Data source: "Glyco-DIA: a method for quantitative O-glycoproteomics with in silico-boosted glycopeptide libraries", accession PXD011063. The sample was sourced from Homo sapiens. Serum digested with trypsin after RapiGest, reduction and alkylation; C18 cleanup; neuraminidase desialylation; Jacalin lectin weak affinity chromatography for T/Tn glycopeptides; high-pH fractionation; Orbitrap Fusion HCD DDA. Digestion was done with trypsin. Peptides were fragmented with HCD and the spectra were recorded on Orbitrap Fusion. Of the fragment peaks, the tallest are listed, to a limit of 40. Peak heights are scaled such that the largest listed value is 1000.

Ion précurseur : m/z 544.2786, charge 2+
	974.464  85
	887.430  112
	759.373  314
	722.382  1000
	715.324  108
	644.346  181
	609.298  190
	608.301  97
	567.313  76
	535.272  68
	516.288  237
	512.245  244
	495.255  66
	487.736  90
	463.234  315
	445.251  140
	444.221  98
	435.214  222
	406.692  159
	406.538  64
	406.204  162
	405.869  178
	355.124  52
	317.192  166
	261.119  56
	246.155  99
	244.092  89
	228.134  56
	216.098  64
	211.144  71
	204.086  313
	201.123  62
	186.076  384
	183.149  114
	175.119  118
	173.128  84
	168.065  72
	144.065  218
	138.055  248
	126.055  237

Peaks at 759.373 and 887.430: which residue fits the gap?
Spacing 128.057 -> glutamine (Q), residue mass 128.059.

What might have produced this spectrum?
LSQDQAQAAR 0.99

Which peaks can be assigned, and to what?
175.119 (y(1)) | 246.155 (y(2)) | 317.192 (y(3)) | 445.251 (y(4)) | 516.288 (y(5)) | 644.346 (y(6)) | 759.373 (y(7)) | 887.430 (y(8)) | 444.221 (y(8)²⁺) | 974.464 (y(9)) | 487.736 (y(9)²⁺) | 201.123 (b(2)) | 435.214 (y(8)-H2O²⁺) | 173.128 (a(2)) | 535.272 (parent-H2O²⁺)

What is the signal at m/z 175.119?
The identity of the m/z 175.119 peak is y(1): the last residue (R), charge 1+.

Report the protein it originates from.
Cytoskeleton-associated protein 4 (CKAP4, Q07065), residues 514 to 523.

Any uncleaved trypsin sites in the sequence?
The peptide contains none.

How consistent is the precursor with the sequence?
The calculated m/z is 544.2782, so the error is +0.8 ppm.